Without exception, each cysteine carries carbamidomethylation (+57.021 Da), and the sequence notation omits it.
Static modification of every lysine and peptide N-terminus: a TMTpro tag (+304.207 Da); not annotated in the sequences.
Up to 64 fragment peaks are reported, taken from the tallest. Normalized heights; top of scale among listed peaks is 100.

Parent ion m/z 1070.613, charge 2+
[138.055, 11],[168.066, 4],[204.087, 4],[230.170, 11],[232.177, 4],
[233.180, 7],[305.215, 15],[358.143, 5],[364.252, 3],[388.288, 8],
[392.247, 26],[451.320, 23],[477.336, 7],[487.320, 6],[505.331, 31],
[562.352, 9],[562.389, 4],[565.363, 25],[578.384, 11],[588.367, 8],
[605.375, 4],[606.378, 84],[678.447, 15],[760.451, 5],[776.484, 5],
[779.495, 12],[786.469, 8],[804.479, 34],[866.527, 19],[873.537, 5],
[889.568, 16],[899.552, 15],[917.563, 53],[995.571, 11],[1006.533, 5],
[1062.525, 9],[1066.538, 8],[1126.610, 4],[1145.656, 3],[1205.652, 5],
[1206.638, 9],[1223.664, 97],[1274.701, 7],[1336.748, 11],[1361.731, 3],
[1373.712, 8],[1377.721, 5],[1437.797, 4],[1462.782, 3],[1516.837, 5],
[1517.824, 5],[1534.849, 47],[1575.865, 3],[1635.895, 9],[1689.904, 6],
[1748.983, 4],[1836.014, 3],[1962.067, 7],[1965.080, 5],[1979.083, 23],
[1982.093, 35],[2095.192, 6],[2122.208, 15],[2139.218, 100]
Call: SLTPTLPMESTLNK - high, 99%
Mods: only the fixed ones
Elemental formula: C82[13C]14H164N18[15N]4O29S
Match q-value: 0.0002
Species: Rattus norvegicus
Order not fixed by the main ion series: none
Annotation:
- 451.32: y1
- 565.36: y2
- 678.45: y3
- 779.50: y4
- 866.53: y5
- 995.57: y6
- 1126.61: y7
- 1223.66: y8
- 1336.75: y9
- 1437.80: y10
- 1534.85: y11
- 1635.90: y12
- 1748.98: y13
- 392.25: b1
- 505.33: b2
- 606.38: b3
- 804.48: b5
- 917.56: b6
- 1145.66: b8
- 1274.70: b9
- 1361.73: b10
- 1462.78: b11
- 1575.87: b12
- 1689.90: b13
- 1205.65: y8-H2O
- 1206.64: y8-NH3
- 1516.84: y11-H2O
- 1517.82: y11-NH3
- 487.32: b2-H2O
- 588.37: b3-H2O
- 786.47: b5-H2O
- 899.55: b6-H2O
- 364.25: a1
- 477.34: a2
- 578.38: a3
- 776.48: a5
- 889.57: a6
- 358.14: int(PME)
- 305.22: whole tag

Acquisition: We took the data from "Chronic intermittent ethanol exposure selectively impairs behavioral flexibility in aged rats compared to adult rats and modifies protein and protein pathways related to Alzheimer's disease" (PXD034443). The sample was taken from Rattus norvegicus. The sample: material: hippocampus; time: aged (70 weeks old at start); tmt mix: ethanol gavage and water gavage rats; fraction: 10. The proteins underwent trypsin digestion. Instrument: Q Exactive HF.